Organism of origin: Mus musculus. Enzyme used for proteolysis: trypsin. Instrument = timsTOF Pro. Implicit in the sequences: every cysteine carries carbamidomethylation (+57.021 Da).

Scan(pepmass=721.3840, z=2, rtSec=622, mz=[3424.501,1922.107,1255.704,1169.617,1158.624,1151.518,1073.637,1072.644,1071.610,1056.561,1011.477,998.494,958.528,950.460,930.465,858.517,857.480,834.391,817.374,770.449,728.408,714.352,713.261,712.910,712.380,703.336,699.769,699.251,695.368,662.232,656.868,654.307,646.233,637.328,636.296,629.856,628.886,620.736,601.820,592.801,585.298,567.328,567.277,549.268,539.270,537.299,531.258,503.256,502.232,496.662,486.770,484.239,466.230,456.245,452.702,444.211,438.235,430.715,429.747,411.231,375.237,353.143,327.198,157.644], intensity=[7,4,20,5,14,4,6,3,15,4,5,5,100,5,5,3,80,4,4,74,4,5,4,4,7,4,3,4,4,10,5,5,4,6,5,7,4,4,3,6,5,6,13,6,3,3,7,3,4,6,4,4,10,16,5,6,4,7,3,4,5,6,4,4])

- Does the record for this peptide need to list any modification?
  Negative.

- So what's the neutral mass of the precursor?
  1440.753 Da, obtained as 2 × (m/z − 1.00728).

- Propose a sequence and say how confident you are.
  - EGPSLTSPAQVLSR	99%

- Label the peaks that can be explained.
    958.528 y9
  857.480 y8
  770.449 y7
  1255.704 y12
  456.245 a5
  1071.610 y10
  567.277 b6-H2O
  466.230 b5-H2O
  712.380 precursor-H2O^2
  353.143 b4-H2O
  656.868 y13^2
  654.307 b7-H2O
  375.237 y3
  950.460 b10-H2O
  484.239 b5

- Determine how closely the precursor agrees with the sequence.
  The theoretical value, m/z 721.3859, yields a relative error of -2.6 ppm.